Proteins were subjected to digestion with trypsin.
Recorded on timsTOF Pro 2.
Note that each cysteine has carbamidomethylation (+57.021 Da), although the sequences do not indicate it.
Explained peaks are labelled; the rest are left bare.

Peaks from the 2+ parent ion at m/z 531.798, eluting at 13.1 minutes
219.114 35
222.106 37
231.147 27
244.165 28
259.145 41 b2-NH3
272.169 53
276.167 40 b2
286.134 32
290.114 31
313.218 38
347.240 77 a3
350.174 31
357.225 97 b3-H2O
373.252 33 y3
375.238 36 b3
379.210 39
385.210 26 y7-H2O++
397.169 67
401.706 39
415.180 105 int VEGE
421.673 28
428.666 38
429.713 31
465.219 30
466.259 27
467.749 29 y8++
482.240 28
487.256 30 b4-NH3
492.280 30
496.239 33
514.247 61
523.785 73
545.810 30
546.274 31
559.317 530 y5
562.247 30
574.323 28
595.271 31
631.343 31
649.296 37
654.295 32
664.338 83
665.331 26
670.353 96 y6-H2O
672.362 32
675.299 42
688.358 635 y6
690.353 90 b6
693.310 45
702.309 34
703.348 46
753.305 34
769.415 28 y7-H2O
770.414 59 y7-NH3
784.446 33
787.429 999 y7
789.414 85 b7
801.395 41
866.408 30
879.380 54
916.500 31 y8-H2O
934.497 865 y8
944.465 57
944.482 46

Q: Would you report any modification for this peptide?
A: No, none.

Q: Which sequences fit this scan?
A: KFVEGEVVR
Probability: 0.99
Alternatives: none

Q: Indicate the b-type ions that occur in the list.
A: b2, b3, b6 and b7.